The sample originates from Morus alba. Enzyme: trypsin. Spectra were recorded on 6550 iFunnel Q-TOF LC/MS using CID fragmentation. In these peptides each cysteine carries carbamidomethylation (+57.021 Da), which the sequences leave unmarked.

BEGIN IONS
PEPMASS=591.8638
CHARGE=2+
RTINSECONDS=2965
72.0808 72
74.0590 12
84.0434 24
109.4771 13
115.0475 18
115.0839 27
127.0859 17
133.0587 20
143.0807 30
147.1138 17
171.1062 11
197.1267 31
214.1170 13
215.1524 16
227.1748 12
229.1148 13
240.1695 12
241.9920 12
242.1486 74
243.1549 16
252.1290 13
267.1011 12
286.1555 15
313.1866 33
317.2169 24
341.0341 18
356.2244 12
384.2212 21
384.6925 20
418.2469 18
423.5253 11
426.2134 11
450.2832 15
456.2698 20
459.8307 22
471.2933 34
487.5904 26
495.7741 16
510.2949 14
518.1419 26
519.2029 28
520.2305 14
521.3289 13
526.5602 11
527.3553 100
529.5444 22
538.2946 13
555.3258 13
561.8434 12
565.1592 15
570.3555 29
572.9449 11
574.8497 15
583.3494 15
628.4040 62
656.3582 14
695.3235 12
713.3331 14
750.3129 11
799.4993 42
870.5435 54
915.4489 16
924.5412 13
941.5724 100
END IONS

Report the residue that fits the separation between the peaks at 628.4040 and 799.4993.
Gap: 171.0953 | Match: lysine (K) with carbamylation | Residue mass: 171.1008

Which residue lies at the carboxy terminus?
K = lysine.

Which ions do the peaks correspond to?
{"V immonium": 72.0808, "T immonium": 74.0590, "b2": 143.0807, "y1": 147.1138, "b3": 242.1486, "b4": 313.1866, "y3": 317.2169, "b5": 384.2212, "y9²⁺": 471.2933, "b11-NH3²⁺": 510.2949, "y5": 527.3553, "b6-NH3": 538.2946, "b6": 555.3258, "p-NH3²⁺": 583.3494, "y6": 628.4040, "y7": 799.4993, "y8": 870.5435, "y9-NH3": 924.5412, "y9": 941.5724}

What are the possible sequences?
{"AAVAAK(+43.01)TPLGIK": 0.90}